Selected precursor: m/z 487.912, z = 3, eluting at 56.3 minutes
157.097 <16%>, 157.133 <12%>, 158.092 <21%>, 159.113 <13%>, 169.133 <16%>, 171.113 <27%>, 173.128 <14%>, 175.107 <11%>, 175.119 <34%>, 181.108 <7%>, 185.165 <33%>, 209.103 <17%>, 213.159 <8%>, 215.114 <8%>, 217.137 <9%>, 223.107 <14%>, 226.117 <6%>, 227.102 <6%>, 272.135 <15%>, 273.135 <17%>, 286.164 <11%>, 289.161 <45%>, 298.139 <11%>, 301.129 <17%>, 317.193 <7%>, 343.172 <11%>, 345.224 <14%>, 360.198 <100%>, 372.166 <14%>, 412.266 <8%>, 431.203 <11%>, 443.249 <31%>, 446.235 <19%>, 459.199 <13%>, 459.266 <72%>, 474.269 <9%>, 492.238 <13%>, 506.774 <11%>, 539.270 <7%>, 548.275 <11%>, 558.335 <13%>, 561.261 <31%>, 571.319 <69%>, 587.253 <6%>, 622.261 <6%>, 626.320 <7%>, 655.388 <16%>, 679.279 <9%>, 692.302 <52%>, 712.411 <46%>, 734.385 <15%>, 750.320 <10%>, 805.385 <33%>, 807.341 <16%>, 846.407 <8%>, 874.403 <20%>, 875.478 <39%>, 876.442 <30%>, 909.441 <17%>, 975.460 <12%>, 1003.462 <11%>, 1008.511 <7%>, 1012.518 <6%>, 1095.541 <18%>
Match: GASYAHYGPVVAGGR (very high)
Mods: none | Chemical formula: C65H96N20O19 | Intensity explained: 41% | Cleavages seen: 9 of 14 | Protein: PQQ enzyme repeat family protein (SPO2329, Q5LR03) | Precursor neutral mass: 1460.714 Da | Residues the ladder does not order: G1-A5
Assigned peaks:
ion	m/z
y1-NH3	158.092
y1	175.119
y2-NH3	215.114
y3-NH3	272.135
y3	289.161
y4-NH3	343.172
y4	360.198
int(YAH)	372.166
int(SYAH)	459.199
y5	459.266
y10 2+	506.774
y6	558.335
b6	587.253
y7	655.388
y8	712.411
b7	750.320
b8	807.341
y9	875.478
b10	1003.462
Probable co-eluting peptide: TTGADDRPVYHYPEAVR [z=4] - y3 345.224, y4 474.269, y5 571.319, y6 734.385

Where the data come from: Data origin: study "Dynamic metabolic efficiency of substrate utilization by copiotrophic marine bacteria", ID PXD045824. The study's record names Alteromonas macleodii and Ruegeria pomeroyi DSS-3. Conditions of this sample: strain: DSS-3; material: cells; medium: acetate. Proteins were cut into peptides with trypsin. Instrument: Orbitrap Fusion.